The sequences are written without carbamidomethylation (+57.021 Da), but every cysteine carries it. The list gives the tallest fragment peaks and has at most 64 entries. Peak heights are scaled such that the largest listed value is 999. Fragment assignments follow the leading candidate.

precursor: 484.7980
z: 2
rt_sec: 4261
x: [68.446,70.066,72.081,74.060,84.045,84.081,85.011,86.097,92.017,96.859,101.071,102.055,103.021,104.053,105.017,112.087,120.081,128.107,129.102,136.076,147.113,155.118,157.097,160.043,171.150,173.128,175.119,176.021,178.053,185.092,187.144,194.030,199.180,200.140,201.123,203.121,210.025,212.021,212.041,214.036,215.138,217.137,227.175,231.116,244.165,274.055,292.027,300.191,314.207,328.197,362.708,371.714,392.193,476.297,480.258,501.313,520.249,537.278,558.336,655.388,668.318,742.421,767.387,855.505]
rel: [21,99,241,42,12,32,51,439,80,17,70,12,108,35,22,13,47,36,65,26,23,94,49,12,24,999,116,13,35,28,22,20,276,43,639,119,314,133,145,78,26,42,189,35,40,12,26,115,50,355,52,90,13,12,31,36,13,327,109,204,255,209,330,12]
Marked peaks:
- 175.119: y1 +R
- 501.313: y5
- 558.336: y6 +G
- 655.388: y7 +P
- 328.197: y7^2
- 742.421: y8 +S
- 371.714: y8^2
- 855.505: y9 +L
- 227.175: b2 +IL
- 314.207: b3 +S
- 362.708: y8-H2O^2
- 199.180: a2
- 70.066: immonium P
- 72.081: immonium V
- 86.097: immonium L/I
- 112.087: immonium R-NH3
Sequence: ILSPGGGVLR (very strong, 99%)
Elemental formula: C43H77N13O12
Calculated monoisotopic mass: 967.5815 Da
Precursor error: -0.0 ppm
Intensity explained: 34%
Backbone bonds with an ion: 6 of 9
Source protein: rRNA methyltransferase (rrmA, Q9I4H6)
Taxon: Pseudomonas aeruginosa
Precursor neutral mass: 967.581 Da
Order taken from the database: G6-L9

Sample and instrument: The sample was taken from Pseudomonas aeruginosa PAO1. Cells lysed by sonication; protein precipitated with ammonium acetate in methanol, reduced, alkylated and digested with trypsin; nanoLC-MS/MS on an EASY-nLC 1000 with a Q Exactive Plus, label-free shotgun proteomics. Sample conditions: strain: PAO1; material: cell lysate; medium: iron-starvation medium. The peptides come from proteins digested with trypsin.